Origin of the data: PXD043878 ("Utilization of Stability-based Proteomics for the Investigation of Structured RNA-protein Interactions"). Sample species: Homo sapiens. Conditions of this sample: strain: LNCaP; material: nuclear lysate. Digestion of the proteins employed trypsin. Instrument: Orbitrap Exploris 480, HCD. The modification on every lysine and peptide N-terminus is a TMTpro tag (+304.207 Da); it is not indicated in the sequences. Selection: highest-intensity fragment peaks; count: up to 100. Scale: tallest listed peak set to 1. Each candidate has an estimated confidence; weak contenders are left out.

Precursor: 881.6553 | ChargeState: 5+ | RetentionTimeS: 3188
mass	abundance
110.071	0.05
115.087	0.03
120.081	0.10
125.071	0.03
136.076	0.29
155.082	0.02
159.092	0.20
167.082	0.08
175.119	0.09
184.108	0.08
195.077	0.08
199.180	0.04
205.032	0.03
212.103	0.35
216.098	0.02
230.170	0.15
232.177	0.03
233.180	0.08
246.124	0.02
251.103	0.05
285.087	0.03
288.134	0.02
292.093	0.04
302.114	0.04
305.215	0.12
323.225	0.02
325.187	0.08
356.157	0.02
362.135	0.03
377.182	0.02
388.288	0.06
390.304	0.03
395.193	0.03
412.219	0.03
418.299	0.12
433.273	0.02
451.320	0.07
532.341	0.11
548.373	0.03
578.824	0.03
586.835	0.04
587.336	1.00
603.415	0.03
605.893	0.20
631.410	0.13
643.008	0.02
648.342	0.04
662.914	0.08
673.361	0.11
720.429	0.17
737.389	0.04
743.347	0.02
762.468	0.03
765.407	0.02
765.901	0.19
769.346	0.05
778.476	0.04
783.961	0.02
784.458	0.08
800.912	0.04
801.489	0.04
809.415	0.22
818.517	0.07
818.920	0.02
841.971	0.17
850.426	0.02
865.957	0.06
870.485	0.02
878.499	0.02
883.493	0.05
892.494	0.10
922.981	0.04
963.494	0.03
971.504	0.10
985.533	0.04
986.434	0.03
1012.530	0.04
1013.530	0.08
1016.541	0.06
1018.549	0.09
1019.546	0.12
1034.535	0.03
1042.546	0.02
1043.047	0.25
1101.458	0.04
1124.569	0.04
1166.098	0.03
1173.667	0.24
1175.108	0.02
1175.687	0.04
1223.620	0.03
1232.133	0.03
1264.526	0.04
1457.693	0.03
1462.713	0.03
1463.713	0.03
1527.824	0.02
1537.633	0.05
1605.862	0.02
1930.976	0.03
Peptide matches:
1. LNVFKNDQDTWDYTNPNLSGQGDPGSNPNKR - confident
Modified residues: only the fixed ones
Calculated monoisotopic mass: 4403.2352 Da
Precursor mass error: +1.1 ppm
Share of listed intensity explained: 70%
Protein's organism: Homo sapiens
Observed mass: 4403.240 Da
Order not fixed by the main ion series: Y13-T14, G22-D23, P24-N27, P28-K30
Fragment assignments:
120.081 imm(F)
136.076 imm(Y)
155.082 internal-PG
159.092 imm(W)
175.119 y(1)
184.108 internal-NP-CO
212.103 internal-NP
216.098 internal-TN
288.134 internal-TW
302.114 internal-WD
305.215 cleaved tag
325.187 internal-PNL
356.157 internal-PGSN
390.304 a(1)
412.219 internal-PNLS
418.299 b(1)
532.341 b(2)
578.824 y(8)-NH3 2+
587.336 y(8) 2+
603.415 a(3)
605.893 b(5) 2+
631.410 b(3)
662.914 b(6) 2+
673.361 y(10) 2+
720.429 b(7) 2+
737.389 y(11) 2+
765.901 y(12) 2+
778.476 b(4)
784.458 b(8) 2+
801.489 y(4)-NH3
809.415 y(13) 2+
818.517 y(4)
841.971 b(9) 2+
865.957 y(14) 2+
883.493 b(10)-H2O 2+
892.494 b(10) 2+
922.981 y(15) 2+
971.504 y(16) 2+
985.533 b(11) 2+
1034.535 b(12)-NH3 2+
1043.047 b(12) 2+
1166.098 b(14)-H2O 2+
1173.667 y(8)
1175.108 b(14) 2+
1223.620 b(15)-NH3 2+
1232.133 b(15) 2+